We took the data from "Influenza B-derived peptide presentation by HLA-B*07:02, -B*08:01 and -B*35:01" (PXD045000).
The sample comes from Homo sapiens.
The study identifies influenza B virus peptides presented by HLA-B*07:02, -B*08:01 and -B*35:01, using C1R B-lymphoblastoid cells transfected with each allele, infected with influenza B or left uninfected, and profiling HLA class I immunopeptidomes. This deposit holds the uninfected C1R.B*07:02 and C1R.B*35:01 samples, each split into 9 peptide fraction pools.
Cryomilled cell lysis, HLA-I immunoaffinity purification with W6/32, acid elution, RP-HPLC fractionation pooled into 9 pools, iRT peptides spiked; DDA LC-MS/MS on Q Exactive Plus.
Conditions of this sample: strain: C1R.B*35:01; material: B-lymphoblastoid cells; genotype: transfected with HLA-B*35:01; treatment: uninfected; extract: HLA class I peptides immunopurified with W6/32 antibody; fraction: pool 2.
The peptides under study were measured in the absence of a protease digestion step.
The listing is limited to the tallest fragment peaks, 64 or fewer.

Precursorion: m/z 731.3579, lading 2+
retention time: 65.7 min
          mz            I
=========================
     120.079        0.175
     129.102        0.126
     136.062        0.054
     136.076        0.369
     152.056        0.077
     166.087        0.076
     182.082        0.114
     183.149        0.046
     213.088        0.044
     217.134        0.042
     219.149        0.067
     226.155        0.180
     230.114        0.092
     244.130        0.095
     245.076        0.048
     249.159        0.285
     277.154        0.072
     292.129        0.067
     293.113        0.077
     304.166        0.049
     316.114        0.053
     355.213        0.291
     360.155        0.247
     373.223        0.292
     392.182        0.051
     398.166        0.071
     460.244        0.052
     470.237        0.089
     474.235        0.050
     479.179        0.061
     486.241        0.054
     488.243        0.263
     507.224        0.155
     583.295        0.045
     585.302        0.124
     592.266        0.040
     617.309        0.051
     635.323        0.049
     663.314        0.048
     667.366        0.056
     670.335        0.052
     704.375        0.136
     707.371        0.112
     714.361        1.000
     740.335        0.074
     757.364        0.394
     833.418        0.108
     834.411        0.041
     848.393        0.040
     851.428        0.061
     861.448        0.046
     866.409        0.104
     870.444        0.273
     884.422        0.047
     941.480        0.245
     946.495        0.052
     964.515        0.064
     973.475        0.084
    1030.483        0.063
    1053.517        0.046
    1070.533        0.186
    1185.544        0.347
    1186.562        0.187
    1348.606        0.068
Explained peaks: 757.364 is y6; 136.076 is Imm-Y; 1185.544 is y10; 249.159 is a2; 870.444 is y7; 941.480 is y8; 1070.533 is y9; 120.079 is Imm-F; 740.335 is y6-17; 277.154 is b2; 1348.606 is y11; 479.179 is int. YDEA; 316.114 is int. DEA; 670.335 is y5; 392.182 is b3; 1053.517 is y9-17; 583.295 is y4; 592.266 is b5
Candidate peptides:
1. IYDEAISSFFRN - 99%
Chemical formula: C67H96N16O21; Calculated monoisotopic mass: 1460.6936 Da; Error: +5.2 ppm; Bond coverage: 8 of 11; Order not fixed by the main ion series: F9-N12